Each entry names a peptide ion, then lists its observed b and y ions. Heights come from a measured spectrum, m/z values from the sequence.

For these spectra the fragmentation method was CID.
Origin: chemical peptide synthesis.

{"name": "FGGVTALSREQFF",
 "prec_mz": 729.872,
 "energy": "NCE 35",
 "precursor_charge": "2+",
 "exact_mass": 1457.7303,
 "ms2": [[262.119, 3, "b3"], [313.155, 14, "y2"], [361.187, 3, "b4"], [407.198, 1, "y6(2+)"], [441.213, 3, "y3"], [462.235, 2, "b5"], [499.259, 2, "y8(2+)"], [509.769, 2, "b10(2+)"], [533.272, 9, "b6"], [549.783, 1, "y9(2+)"], [570.256, 4, "y4"], [573.799, 18, "b11(2+)"], [599.317, 4, "y10(2+)"], [646.356, 27, "b7"], [647.333, 100, "b12(2+)"], [656.338, 5, "y12(2+)"], [813.389, 30, "y6"], [889.489, 14, "b9"], [926.473, 31, "y7"], [997.510, 12, "y8"], [1018.532, 13, "b10"], [1098.558, 20, "y9"], [1146.590, 35, "b11"], [1197.626, 3, "y10"], [1293.659, 2, "b12"]]}

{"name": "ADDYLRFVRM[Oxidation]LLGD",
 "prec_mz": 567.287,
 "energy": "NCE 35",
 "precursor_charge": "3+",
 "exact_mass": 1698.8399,
 "ms2": [[187.071, 2, "b2"], [191.066, 8, "y2"], [302.098, 3, "b3"], [304.150, 3, "y3"], [367.677, 2, "b6(2+)"], [417.234, 2, "y4"], [465.162, 5, "b4"], [483.758, 2, "y8(2+)"], [490.745, 4, "b8(2+)"], [618.350, 10, "y10(2+)"], [698.856, 17, "b11(2+)"], [699.882, 16, "y11(2+)"], [720.371, 3, "y6"], [734.347, 1, "b6"], [755.398, 100, "b12(2+)"], [757.395, 41, "y12(2+)"], [783.909, 38, "b13(2+)"], [814.909, 8, "y13(2+)"], [819.439, 2, "y7"]]}

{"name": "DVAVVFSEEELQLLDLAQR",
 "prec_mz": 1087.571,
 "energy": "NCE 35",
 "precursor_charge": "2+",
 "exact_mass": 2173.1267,
 "ms2": [[374.215, 25, "y3"], [385.208, 2, "b4"], [484.277, 4, "b5"], [487.299, 33, "y4"], [602.326, 100, "y5"], [631.345, 4, "b6"], [715.410, 41, "y6"], [718.377, 2, "b7"], [828.494, 48, "y7"], [847.420, 3, "b8"], [895.470, 2, "y15(2+)"], [956.552, 33, "y8"], [976.462, 7, "b9"], [1069.636, 18, "y9"], [1105.505, 10, "b10"], [1198.679, 10, "y10"], [1218.589, 28, "b11"], [1327.722, 9, "y11"], [1346.647, 20, "b12"], [1456.764, 4, "y12"], [1459.731, 33, "b13"], [1543.796, 7, "y13"], [1572.816, 61, "b14"], [1687.843, 12, "b15"], [1690.865, 8, "y14"], [1789.933, 3, "y15"], [1800.927, 26, "b16"], [1871.964, 16, "b17"]]}

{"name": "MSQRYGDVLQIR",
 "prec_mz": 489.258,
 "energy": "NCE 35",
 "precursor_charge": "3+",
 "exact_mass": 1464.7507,
 "ms2": [[175.119, 2, "y1"], [219.080, 4, "b2"], [252.123, 1, "b4(2+)"], [265.176, 7, "y4(2+)"], [288.203, 10, "y2"], [314.711, 4, "y5(2+)"], [333.655, 1, "b5(2+)"], [362.166, 2, "b6(2+)"], [372.224, 1, "y6(2+)"], [400.735, 2, "y7(2+)"], [416.262, 40, "y3"], [419.679, 20, "b7(2+)"], [469.213, 35, "b8(2+)"], [482.267, 1, "y8(2+)"], [503.239, 5, "b4"], [525.755, 15, "b9(2+)"], [529.346, 53, "y4"], [560.317, 14, "y9(2+)"], [589.785, 6, "b10(2+)"], [624.346, 32, "y10(2+)"], [628.414, 11, "y5"], [646.327, 3, "b11(2+)"], [666.303, 2, "b5"], [667.862, 100, "y11(2+)"], [723.324, 3, "b6"], [743.441, 4, "y6"], [800.462, 3, "y7"], [838.351, 9, "b7"], [937.420, 6, "b8"]]}

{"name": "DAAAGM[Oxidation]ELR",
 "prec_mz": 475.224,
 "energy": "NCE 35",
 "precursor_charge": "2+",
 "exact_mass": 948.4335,
 "ms2": [[175.119, 12, "y1"], [187.071, 13, "b2"], [258.108, 23, "b3"], [288.203, 9, "y2"], [311.155, 6, "y5(2+)"], [329.146, 24, "b4"], [346.673, 8, "y6(2+)"], [382.192, 56, "y7(2+)"], [386.167, 4, "b5"], [417.246, 72, "y3"], [533.202, 4, "b6"], [564.281, 11, "y4"], [621.302, 100, "y5"], [662.245, 4, "b7"], [692.340, 48, "y6"], [763.377, 21, "y7"], [775.329, 9, "b8"]]}

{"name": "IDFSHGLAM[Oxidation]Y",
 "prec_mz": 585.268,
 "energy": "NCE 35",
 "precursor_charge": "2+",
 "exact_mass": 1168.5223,
 "ms2": [[182.081, 12, "y1"], [229.118, 6, "b2"], [329.117, 21, "y2"], [376.187, 3, "b3"], [400.154, 19, "y3"], [421.214, 4, "b8(2+)"], [463.219, 17, "b4"], [471.213, 13, "y8(2+)"], [494.731, 100, "b9(2+)"], [528.726, 2, "y9(2+)"], [570.259, 6, "y5"], [600.278, 2, "b5"], [657.299, 2, "b6"], [707.318, 4, "y6"], [770.383, 38, "b7"], [794.350, 5, "y7"], [841.420, 38, "b8"], [941.419, 13, "y8"], [988.456, 32, "b9"], [1056.446, 5, "y9"]]}

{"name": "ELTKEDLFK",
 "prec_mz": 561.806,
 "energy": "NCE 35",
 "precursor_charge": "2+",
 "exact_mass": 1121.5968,
 "ms2": [[243.134, 10, "b2"], [261.650, 2, "y4(2+)"], [294.181, 29, "y2"], [326.171, 12, "y5(2+)"], [344.182, 3, "b3"], [358.677, 2, "b6(2+)"], [390.219, 9, "y6(2+)"], [407.265, 100, "y3"], [440.742, 63, "y7(2+)"], [472.277, 3, "b4"], [488.753, 7, "b8(2+)"], [497.284, 51, "y8(2+)"], [522.292, 36, "y4"], [601.319, 7, "b5"], [651.335, 71, "y5"], [716.346, 59, "b6"], [779.430, 45, "y6"], [829.430, 14, "b7"], [880.477, 95, "y7"], [976.499, 30, "b8"]]}

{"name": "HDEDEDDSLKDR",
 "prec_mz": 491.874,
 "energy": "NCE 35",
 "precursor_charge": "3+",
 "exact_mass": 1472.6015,
 "ms2": [[175.119, 18, "y1"], [209.624, 3, "y3(2+)"], [249.085, 15, "b4(2+)"], [253.093, 19, "b2"], [266.166, 7, "y4(2+)"], [290.146, 16, "y2"], [309.682, 44, "y5(2+)"], [367.196, 100, "y6(2+)"], [371.120, 3, "b6(2+)"], [382.136, 4, "b3"], [418.241, 53, "y3"], [424.709, 26, "y7(2+)"], [428.633, 7, "b7(2+)"], [472.149, 7, "b8(2+)"], [497.163, 15, "b4"], [531.325, 22, "y4"], [546.744, 15, "y9(2+)"], [592.739, 4, "b10(2+)"], [611.265, 37, "y10(2+)"], [618.357, 18, "y5"], [626.205, 19, "b5"], [650.252, 32, "b11(2+)"], [668.779, 99, "y11(2+)"], [733.384, 9, "y6"], [741.232, 47, "b6"], [848.411, 6, "y7"], [856.259, 25, "b7"], [943.291, 9, "b8"], [1056.375, 3, "b9"], [1092.480, 1, "y9"]]}

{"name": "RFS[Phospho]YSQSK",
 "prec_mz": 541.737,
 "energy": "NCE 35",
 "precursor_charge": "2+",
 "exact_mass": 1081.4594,
 "ms2": [[225.121, 2, "y4(2+)"], [234.145, 38, "y2"], [304.177, 77, "b2"], [306.653, 2, "y5(2+)"], [317.623, 2, "b4(2+)"], [361.139, 3, "b5(2+)"], [362.203, 9, "y3"], [390.152, 2, "y6(2+)"], [425.168, 4, "b6(2+)"], [449.235, 42, "y4"], [463.686, 9, "y7(2+)"], [468.684, 6, "b7(2+)"], [471.175, 6, "b3"], [612.299, 100, "y5"], [634.238, 4, "b4"], [721.271, 8, "b5"], [779.297, 36, "y6"], [849.329, 26, "b6"], [926.366, 6, "y7"], [936.361, 19, "b7"]]}

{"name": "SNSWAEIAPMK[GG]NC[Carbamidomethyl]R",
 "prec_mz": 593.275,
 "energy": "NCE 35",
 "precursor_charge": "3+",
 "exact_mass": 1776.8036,
 "ms2": [[202.082, 14, "b2"], [289.114, 5, "b3"], [335.150, 1, "y2"], [346.169, 3, "y4(2+)"], [411.689, 3, "y5(2+)"], [449.193, 5, "y3"], [460.215, 100, "y6(2+)"], [475.194, 4, "b4"], [495.734, 26, "y7(2+)"], [546.231, 5, "b5"], [552.276, 14, "y8(2+)"], [616.797, 14, "y9(2+)"], [652.316, 85, "y10(2+)"], [675.273, 2, "b6"], [691.330, 3, "y4"], [745.356, 45, "y11(2+)"], [788.357, 56, "b7"], [802.353, 2, "b13(2+)"], [822.371, 1, "y5"], [845.893, 3, "y13(2+)"], [859.394, 4, "b8"], [919.424, 15, "y6"], [990.461, 4, "y7"]]}

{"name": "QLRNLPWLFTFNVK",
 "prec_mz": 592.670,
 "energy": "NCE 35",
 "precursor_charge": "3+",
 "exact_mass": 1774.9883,
 "ms2": [[246.181, 1, "y2"], [304.674, 1, "y5(2+)"], [313.193, 2, "b5(2+)"], [360.224, 3, "y3"], [361.719, 7, "b6(2+)"], [378.208, 11, "y6(2+)"], [398.251, 1, "b3"], [434.750, 7, "y7(2+)"], [454.759, 29, "b7(2+)"], [507.293, 16, "y4"], [511.301, 100, "b8(2+)"], [512.294, 2, "b4"], [576.316, 21, "y9(2+)"], [584.835, 27, "b9(2+)"], [608.340, 32, "y5"], [625.378, 13, "b5"], [635.359, 12, "b10(2+)"], [708.893, 3, "b11(2+)"], [722.431, 2, "b6"], [755.409, 88, "y6"], [765.914, 4, "b12(2+)"], [767.930, 2, "y12(2+)"], [815.449, 4, "b13(2+)"], [868.493, 20, "y7"], [908.510, 11, "b7"], [1021.594, 5, "b8"], [1054.572, 4, "y8"], [1151.625, 2, "y9"]]}

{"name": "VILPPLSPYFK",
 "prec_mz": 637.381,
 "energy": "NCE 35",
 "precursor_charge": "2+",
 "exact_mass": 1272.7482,
 "ms2": [[213.160, 8, "b2"], [326.244, 11, "b3"], [426.237, 2, "y7(2+)"], [474.763, 100, "y8(2+)"], [531.305, 44, "y9(2+)"], [554.297, 1, "y4"], [851.466, 6, "y7"], [948.519, 44, "y8"], [1061.603, 7, "y9"]]}

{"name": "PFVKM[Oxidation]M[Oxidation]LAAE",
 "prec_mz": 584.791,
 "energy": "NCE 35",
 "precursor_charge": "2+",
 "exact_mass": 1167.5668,
 "ms2": [[219.098, 9, "y2"], [245.128, 20, "b2"], [290.135, 3, "y3"], [344.197, 23, "b3"], [383.685, 11, "b6(2+)"], [403.219, 4, "y4"], [413.196, 27, "y7(2+)"], [440.227, 11, "b7(2+)"], [462.730, 7, "y8(2+)"], [472.292, 12, "b4"], [475.746, 53, "b8(2+)"], [511.264, 100, "b9(2+)"], [536.264, 12, "y9(2+)"], [550.254, 7, "y5"], [619.327, 1, "b5"], [697.290, 4, "y6"], [766.363, 5, "b6"], [825.384, 16, "y7"], [879.447, 17, "b7"], [924.453, 27, "y8"], [950.484, 25, "b8"], [1021.521, 5, "b9"], [1071.521, 4, "y9"]]}